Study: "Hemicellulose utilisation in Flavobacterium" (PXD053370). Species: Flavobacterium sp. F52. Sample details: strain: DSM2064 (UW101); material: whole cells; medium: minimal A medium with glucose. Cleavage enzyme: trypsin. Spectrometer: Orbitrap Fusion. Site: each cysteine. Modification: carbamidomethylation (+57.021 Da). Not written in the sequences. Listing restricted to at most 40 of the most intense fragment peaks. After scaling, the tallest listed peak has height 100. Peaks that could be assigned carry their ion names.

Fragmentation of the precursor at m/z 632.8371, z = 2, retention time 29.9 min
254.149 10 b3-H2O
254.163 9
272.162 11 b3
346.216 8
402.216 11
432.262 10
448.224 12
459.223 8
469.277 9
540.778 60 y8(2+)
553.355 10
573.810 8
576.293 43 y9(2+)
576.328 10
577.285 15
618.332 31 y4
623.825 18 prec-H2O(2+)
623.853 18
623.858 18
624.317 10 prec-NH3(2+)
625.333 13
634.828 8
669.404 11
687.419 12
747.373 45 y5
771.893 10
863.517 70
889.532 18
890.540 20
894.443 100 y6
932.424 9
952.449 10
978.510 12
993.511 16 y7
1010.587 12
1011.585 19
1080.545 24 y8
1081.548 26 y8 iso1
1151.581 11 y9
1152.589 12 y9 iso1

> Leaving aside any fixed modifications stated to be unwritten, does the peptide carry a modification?
No modifications to list.

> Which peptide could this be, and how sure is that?
IASVFEEWRK, 99%

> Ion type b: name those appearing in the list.
b3.